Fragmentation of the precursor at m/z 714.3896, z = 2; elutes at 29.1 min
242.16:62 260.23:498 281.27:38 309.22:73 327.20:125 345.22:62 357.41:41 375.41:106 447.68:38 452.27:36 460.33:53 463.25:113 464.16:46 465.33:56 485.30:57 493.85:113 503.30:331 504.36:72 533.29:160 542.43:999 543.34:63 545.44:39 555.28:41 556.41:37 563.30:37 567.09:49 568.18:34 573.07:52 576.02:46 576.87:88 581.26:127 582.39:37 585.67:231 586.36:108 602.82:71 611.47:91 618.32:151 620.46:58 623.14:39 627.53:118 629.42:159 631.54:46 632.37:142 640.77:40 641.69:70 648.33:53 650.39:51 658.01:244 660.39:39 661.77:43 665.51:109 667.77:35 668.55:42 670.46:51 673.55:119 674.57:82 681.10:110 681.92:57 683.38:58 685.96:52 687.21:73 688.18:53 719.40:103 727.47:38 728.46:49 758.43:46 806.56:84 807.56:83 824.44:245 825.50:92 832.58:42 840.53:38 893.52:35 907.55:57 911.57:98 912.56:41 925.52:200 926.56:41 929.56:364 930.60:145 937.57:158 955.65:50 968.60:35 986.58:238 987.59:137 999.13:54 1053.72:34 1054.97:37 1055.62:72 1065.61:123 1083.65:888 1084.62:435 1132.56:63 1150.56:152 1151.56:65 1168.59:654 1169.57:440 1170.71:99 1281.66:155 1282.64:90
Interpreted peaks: {"260.23": "y2", "503.30": "y4", "618.32": "y5", "719.40": "y6", "832.58": "y7", "929.56": "y8", "465.33": "y8^2+", "986.58": "y9", "493.85": "y9^2+", "1083.65": "y10", "542.43": "y10^2+", "1170.71": "y11", "629.42": "y12^2+", "658.01": "y13^2+", "345.22": "b4", "925.52": "b10", "1053.72": "b11", "1168.59": "b12", "1281.66": "b13", "911.57": "y8-H2O", "968.60": "y9-H2O", "1065.61": "y10-H2O", "327.20": "b4-H2O", "907.55": "b10-H2O", "1150.56": "b12-H2O", "504.36": "y4 iso1", "926.56": "b10 iso1", "930.60": "y8 iso1", "987.59": "y9 iso1", "1084.62": "y10 iso1", "1169.57": "b12 iso1", "1282.64": "b13 iso1"}
Plausible peptides:
#1 LGSSPGPITDKDIK (99%)
Modified residues: none
Calculated mass: 1426.7668 Da
Precursor mass error: -1.5 ppm
Matched intensity: 61%
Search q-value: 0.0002
Precursor neutral mass: 1426.765 Da
Order not fixed by the main ion series: none

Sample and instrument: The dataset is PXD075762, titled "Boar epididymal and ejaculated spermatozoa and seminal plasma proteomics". organism=Sus scrofa domesticus. Sample conditions: strain: Pietrain; material: ejaculated spermatozoa; health: mature fertile; fraction: gel band 3; extract: SDS extraction, SDS-PAGE in-gel tryptic digest. The sample was digested using trypsin. How were the spectra acquired? On LTQ Orbitrap Velos, using CID. Fragment tolerance: 0.5 m/z.